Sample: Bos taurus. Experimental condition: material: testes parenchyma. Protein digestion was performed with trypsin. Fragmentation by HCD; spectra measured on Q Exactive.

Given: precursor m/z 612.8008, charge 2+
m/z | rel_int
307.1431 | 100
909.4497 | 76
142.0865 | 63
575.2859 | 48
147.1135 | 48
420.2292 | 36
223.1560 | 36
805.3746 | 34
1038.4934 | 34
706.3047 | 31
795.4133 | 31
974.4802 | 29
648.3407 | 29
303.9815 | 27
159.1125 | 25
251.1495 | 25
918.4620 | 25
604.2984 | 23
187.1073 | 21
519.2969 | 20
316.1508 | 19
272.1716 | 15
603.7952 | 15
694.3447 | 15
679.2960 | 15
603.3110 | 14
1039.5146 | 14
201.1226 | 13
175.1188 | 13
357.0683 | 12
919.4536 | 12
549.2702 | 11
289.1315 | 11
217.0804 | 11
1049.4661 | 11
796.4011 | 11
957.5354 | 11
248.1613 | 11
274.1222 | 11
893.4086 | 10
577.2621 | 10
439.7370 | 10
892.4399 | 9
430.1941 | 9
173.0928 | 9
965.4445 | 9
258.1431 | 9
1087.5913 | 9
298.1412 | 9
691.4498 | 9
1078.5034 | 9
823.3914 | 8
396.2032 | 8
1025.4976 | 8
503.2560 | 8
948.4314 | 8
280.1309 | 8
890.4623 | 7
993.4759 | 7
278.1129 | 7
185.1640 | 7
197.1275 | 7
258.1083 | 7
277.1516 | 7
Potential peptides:
1. K[Carboxymethyl]ENFEVLC[Carbamidomethyl]K (confidence 75%)
Assignments:
* 307.1431 = y2
* 909.4497 = y7
* 147.1135 = y1
* 420.2292 = y3
* 805.3746 = b6
* 1038.4934 = y8
* 706.3047 = b5
* 795.4133 = y6
* 648.3407 = y5
* 159.1125 = a1
* 918.4620 = b7
* 519.2969 = y4
* 316.1508 = b2
* 603.7952 = p-H2O 2+
* 549.2702 = a4
* 289.1315 = b4 2+
* 274.1222 = int. LC[Carbamidomethyl]
* 577.2621 = b4
* 430.1941 = b3
* 298.1412 = b2-H2O
* 280.1309 = b4-H2O 2+
* 890.4623 = a7